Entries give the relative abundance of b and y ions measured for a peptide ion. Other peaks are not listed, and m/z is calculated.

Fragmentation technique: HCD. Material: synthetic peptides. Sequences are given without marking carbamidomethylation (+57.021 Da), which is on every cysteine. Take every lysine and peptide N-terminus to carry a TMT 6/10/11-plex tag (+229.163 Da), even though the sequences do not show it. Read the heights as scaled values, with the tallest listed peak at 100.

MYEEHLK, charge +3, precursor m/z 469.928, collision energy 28
489.360 ... 100 "y2", 460.213 ... 96 "b5++", 376.276 ... 85 "y1", 782.359 ... 71 "b4", 313.713 ... 42 "y3++", 653.317 ... 34 "b3"
378.234 ... 20 "y4++", 516.755 ... 11 "b6++", 524.274 ... 11 "b2", 626.419 ... 8 "y3", 361.211 ... 5 "b1", 919.418 ... 4 "b5"

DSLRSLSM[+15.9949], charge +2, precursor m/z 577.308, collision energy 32
545.313 ... 100 "b3", 494.785 ... 3 "b7++", 166.053 ... 2 "y1", 253.085 ... 2 "y2", 345.197 ... 2 "b1", 351.211 ... 2 "b4++"
394.727 ... 1 "b5++", 809.419 ... 1 "y7"

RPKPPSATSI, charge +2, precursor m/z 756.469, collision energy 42
386.271 ... 100 "b1", 672.356 ... 81 "y7", 561.363 ... 45 "b6++", 596.882 ... 35 "b7++", 647.406 ... 25 "b8++", 219.134 ... 20 "y2"
690.922 ... 18 "b9++", 483.324 ... 16 "b2", 1126.667 ... 14 "y9", 132.102 ... 9 "y1", 840.582 ... 9 "b3", 575.304 ... 8 "y6"
517.847 ... 5 "b5++", 1192.757 ... 4 "b7", 320.182 ... 3 "y3", 1029.614 ... 2 "y8", 1293.804 ... 2 "b8"

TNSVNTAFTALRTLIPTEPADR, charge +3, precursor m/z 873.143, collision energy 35
175.119 ... 100 "y1", 458.236 ... 85 "y4", 785.379 ... 46 "y7", 1080.597 ... 38 "b18++", 917.025 ... 31 "b15++", 1222.155 ... 31 "b21++"
1112.595 ... 23 "y10", 331.218 ... 15 "b1", 532.293 ... 15 "b3", 631.361 ... 15 "b4", 753.417 ... 15 "b12++", 846.452 ... 15 "b6"
860.483 ... 15 "b14++", 994.034 ... 15 "y18++", 1144.106 ... 15 "y21++", 445.261 ... 8 "b2", 745.404 ... 8 "b5", 898.463 ... 8 "y8"
1011.547 ... 8 "y9", 1016.075 ... 8 "b17++", 1064.557 ... 8 "b8", 1165.605 ... 8 "b9"

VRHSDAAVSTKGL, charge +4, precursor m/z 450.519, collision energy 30
483.770 ... 100 "b7++", 537.651 ... 64 "b11+++", 556.658 ... 39 "b12+++", 533.304 ... 35 "b8++", 448.251 ... 23 "b6++", 546.381 ... 18 "y3"
189.123 ... 17 "y2", 412.732 ... 17 "b5++", 132.102 ... 14 "y1", 576.820 ... 7 "b9++", 647.429 ... 6 "y4", 734.461 ... 5 "y5"
627.344 ... 4 "b10++", 384.882 ... 3 "b9+++", 966.532 ... 2 "b7", 322.849 ... 1 "b7+++"

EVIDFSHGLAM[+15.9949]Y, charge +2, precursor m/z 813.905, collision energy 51
686.392 ... 100 "b4", 359.213 ... 82 "b1", 458.281 ... 60 "b2", 571.365 ... 20 "b3", 833.461 ... 16 "b5", 920.493 ... 12 "b6"
182.081 ... 2 "y1", 329.117 ... 2 "y2", 354.163 ... 2 "y6++"

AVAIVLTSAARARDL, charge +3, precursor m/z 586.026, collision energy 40
584.397 ... 100 "b4", 471.313 ... 91 "b3", 683.465 ... 60 "b5", 301.207 ... 26 "b1", 400.276 ... 21 "b2", 678.902 ... 14 "y13++"
796.549 ... 9 "b6", 480.765 ... 7 "y9++", 960.522 ... 7 "y9", 132.102 ... 6 "y1", 474.267 ... 6 "y4", 859.474 ... 6 "y8"
1172.675 ... 6 "y11", 537.307 ... 5 "y10++", 728.436 ... 5 "y14++", 1073.606 ... 4 "y10"

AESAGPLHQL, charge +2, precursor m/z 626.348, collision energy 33
855.477 ... 100 "b7", 560.801 ... 82 "b9++", 496.772 ... 80 "b8++", 645.341 ... 44 "b5", 397.219 ... 39 "y3", 260.160 ... 14 "y2"
588.319 ... 14 "b4", 992.536 ... 14 "b8", 742.393 ... 9 "b6", 430.250 ... 8 "b2", 517.282 ... 6 "b3", 301.207 ... 5 "b1"
607.356 ... 3 "y5", 664.378 ... 3 "y6", 822.447 ... 2 "y8", 132.102 ... 1 "y1"

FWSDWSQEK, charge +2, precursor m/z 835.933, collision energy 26
765.377 ... 100 "b4", 906.488 ... 89 "y5", 377.239 ... 48 "b1", 1294.627 ... 41 "y8", 376.276 ... 37 "y1", 1108.547 ... 33 "y7"
1295.589 ... 33 "b8", 563.318 ... 26 "b2", 720.409 ... 26 "y4", 505.318 ... 15 "y2", 951.456 ... 15 "b5", 1021.515 ... 15 "y6"
633.377 ... 11 "y3", 650.350 ... 11 "b3", 1038.488 ... 7 "b6", 1166.547 ... 7 "b7"

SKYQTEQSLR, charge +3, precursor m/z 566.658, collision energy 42
175.119 ... 100 "y1", 598.340 ... 45 "b6++", 662.369 ... 34 "b7++", 483.295 ... 33 "b4++", 503.294 ... 26 "y4", 533.818 ... 26 "b5++"
705.885 ... 16 "b8++", 733.384 ... 15 "y6", 337.734 ... 13 "b2++", 419.265 ... 13 "b3++", 691.385 ... 12 "y9++", 762.427 ... 12 "b9++"
317.202 ... 10 "b1", 861.442 ... 9 "y7", 375.235 ... 8 "y3", 632.336 ... 7 "y5", 1024.506 ... 7 "y8", 288.203 ... 6 "y2"

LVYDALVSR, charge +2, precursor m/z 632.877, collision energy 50
720.413 ... 100 "b4", 343.254 ... 71 "b1", 175.119 ... 62 "y1", 442.323 ... 46 "b2", 545.341 ... 44 "y5", 791.450 ... 20 "b5"
262.151 ... 18 "y2", 605.386 ... 11 "b3", 361.219 ... 7 "y3", 474.303 ... 3 "y4", 660.367 ... 3 "y6"

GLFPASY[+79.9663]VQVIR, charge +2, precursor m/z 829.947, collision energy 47
287.192 ... 100 "b1", 400.276 ... 74 "b2", 547.344 ... 60 "b3", 175.119 ... 59 "y1", 288.203 ... 24 "y2", 715.434 ... 14 "b5"
802.466 ... 11 "b6", 387.271 ... 8 "y3", 515.330 ... 5 "y4", 644.397 ... 4 "b4", 614.398 ... 3 "y5", 1045.496 ... 3 "b7"
1112.550 ... 3 "y9", 944.460 ... 1 "y7"

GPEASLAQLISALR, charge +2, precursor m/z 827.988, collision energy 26
175.119 ... 100 "y1", 513.287 ... 92 "b3", 287.192 ... 78 "b1", 1142.689 ... 77 "y11", 1209.704 ... 57 "b10", 584.324 ... 54 "b4"
1071.652 ... 50 "y10", 1480.857 ... 48 "b13", 1096.620 ... 42 "b9", 871.536 ... 33 "y8", 784.440 ... 32 "b6", 983.536 ... 32 "b8"
446.272 ... 26 "y4", 855.477 ... 25 "b7", 984.620 ... 22 "y9", 559.356 ... 20 "y5", 671.356 ... 20 "b5", 684.896 ... 20 "y13++"
1296.736 ... 20 "b11", 359.240 ... 14 "y3", 800.499 ... 14 "y7", 1367.773 ... 14 "b12", 288.203 ... 10 "y2"

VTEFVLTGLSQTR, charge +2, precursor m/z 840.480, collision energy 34
329.239 ... 100 "b1", 1351.722 ... 76 "y12", 805.466 ... 64 "b5", 559.329 ... 59 "b3", 706.397 ... 49 "b4", 875.495 ... 45 "y8"
918.550 ... 35 "b6", 762.410 ... 34 "y7", 1121.631 ... 33 "y10", 175.119 ... 30 "y1", 430.286 ... 29 "b2", 974.563 ... 26 "y9"
661.363 ... 21 "y6", 1250.674 ... 19 "y11", 1019.597 ... 17 "b7", 1076.619 ... 17 "b8", 1189.703 ... 12 "b9", 491.257 ... 10 "y4"
276.167 ... 7 "y2", 1276.735 ... 7 "b10", 1505.841 ... 6 "b12", 604.341 ... 5 "y5", 404.225 ... 4 "y3", 1404.794 ... 2 "b11"